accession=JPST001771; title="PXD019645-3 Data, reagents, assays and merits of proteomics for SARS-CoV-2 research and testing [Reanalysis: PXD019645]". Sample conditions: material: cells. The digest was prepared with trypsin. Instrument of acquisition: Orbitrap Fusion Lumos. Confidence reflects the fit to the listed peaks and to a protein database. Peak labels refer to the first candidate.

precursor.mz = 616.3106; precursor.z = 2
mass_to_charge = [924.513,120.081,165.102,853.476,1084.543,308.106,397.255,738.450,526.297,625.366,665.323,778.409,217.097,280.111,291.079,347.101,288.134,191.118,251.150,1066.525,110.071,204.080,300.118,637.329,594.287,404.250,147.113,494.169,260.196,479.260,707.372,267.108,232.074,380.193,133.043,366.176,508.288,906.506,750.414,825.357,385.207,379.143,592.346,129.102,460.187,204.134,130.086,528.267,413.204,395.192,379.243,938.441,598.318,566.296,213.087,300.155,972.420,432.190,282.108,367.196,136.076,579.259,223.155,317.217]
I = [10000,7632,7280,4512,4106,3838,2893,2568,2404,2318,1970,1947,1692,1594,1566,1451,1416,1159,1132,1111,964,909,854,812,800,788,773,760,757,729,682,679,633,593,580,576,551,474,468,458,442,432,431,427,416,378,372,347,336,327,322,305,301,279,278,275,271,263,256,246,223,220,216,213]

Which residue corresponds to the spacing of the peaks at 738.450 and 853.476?
The step is 115.026; aspartate (D) has residue mass 115.027 and matches it.

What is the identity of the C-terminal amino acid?
Lysine, symbol K.

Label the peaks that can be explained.
mz,ion
110.071,Imm-H
120.081,Imm-F
129.102,y1-H2O
130.086,y1-NH3
133.043,Imm-C(cam)
147.113,y1
204.080,internal-C[+57.0215]A-CO
223.155,internal-HL-CO
232.074,internal-C[+57.0215]A
251.150,internal-HL
260.196,y2
267.108,internal-EH
280.111,a2
300.155,internal-ADL
308.106,b2
347.101,internal-C[+57.0215]AD
366.176,internal-VEH
379.143,b3
379.243,y3-H2O
380.193,internal-EHL
397.255,y3
460.187,internal-C[+57.0215]ADL
479.260,internal-LVEH
494.169,b4
508.288,y4-H2O
526.297,y4
625.366,y5
738.450,y6
853.476,y7
906.506,y8-H2O
924.513,y8
972.420,b8
1066.525,y9-H2O
1084.543,y9

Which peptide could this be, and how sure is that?
FC[+57.0215]ADLVEHLK
Probability correct: 99%

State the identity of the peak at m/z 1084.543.
The m/z 1084.543 peak is y9, meaning the last 9 residues (CADLVEHLK), charge 1+.